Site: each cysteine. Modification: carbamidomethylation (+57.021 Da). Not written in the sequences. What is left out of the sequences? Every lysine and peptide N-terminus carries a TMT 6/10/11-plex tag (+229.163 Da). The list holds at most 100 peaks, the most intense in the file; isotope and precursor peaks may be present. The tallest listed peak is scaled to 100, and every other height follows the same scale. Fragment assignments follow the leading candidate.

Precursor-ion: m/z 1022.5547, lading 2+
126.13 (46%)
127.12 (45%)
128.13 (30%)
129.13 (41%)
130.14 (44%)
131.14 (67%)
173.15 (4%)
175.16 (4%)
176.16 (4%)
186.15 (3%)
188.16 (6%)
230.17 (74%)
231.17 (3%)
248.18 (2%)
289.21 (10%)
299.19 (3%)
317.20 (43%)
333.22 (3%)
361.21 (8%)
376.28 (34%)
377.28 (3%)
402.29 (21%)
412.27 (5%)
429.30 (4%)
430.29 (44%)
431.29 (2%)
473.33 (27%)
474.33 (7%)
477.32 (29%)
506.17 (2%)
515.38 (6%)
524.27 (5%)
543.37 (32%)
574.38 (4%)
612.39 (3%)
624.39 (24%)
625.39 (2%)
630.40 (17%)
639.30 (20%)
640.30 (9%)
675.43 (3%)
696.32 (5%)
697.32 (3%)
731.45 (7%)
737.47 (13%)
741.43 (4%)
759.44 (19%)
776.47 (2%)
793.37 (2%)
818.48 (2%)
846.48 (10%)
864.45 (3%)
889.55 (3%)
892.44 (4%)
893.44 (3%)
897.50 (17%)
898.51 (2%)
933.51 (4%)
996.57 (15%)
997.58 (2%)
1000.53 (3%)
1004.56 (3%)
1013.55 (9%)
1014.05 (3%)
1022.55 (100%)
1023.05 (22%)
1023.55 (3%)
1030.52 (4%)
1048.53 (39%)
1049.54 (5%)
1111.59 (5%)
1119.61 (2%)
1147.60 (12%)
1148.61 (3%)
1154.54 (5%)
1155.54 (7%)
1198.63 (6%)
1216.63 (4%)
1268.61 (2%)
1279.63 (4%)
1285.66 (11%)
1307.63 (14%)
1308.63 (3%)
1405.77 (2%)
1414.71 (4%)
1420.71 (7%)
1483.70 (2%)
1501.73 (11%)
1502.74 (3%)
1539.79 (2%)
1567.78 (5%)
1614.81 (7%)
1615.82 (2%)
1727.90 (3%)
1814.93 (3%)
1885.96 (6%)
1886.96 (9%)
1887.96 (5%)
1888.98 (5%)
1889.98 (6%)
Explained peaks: 376.28 (y1+ +K), 477.32 (y2+ +T), 624.39 (y3+ +F), 737.47 (y4+ +L), 897.50 (y5+ +C), 996.57 (y6+ +V), 1111.59 (y7+ +D), 1198.63 (y8+ +S), 1285.66 (y9+ +S), 1414.71 (y10+ +E), 1501.73 (y11+ +S), 1614.81 (y12+ +L), 1727.90 (y13+ +I), 864.45 (y13++), 317.20 (b1+ +S), 430.29 (b2+ +I), 543.37 (b3+ +L), 630.40 (b4+ +S), 759.44 (b5+ +E), 846.48 (b6+ +S), 933.51 (b7+ +S), 1048.53 (b8+ +D), 1147.60 (b9+ +V), 1307.63 (b10+ +C), 1420.71 (b11+ +L), 1567.78 (b12+ +F), 412.27 (b2-H2O+), 612.39 (b4-H2O+), 741.43 (b5-H2O+), 1030.52 (b8-H2O+), 289.21 (a1+), 402.29 (a2+), 515.38 (a3+), 731.45 (a5+), 818.48 (a6+), 1279.63 (a10+), 1539.79 (a12+), 1013.55 (parent-H2O++), 1022.55 (parent++), 230.17 (whole tag), 126.13 (reporter ion), 127.12 (reporter ion), 128.13 (reporter ion), 129.13 (reporter ion), 130.14 (reporter ion), 131.14 (reporter ion), 231.17 (whole tag isotope), 377.28 (y1+ isotope), 431.29 (b2+ isotope), 625.39 (y3+ isotope), 898.51 (y5+ isotope), 997.58 (y6+ isotope), 1014.05 (parent-H2O++ isotope), 1023.05 (parent++ isotope), 1023.55 (parent++ 2nd isotope), 1049.54 (b8+ isotope), 1148.61 (b9+ isotope), 1308.63 (b10+ isotope), 1502.74 (y11+ isotope), 1615.82 (y12+ isotope)
Likeliest peptide: SILSESSDVCLFTK
Probability: 0.99
Modifications: only the fixed ones; Chemical formula: C84[13C]8H152N18[15N]2O29S; Calculated mass: 2043.0964 Da; Error: -0.8 ppm; Matched intensity: 83%; Protein match: Ribosomal L1 domain-containing protein 1 (Rsl1d1, Q8BVY0); Protein's organism: Mus musculus; Observed mass: 2043.095 Da

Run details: Species in the dataset: Homo sapiens and Mus musculus. Sample details: method: TMT isobaric labelling, high pH reversed-phase fractionation, nanoLC-MS/MS DDA; fraction: fraction 3. The peptides come from proteins digested with trypsin. The data were collected using HCD fragmentation.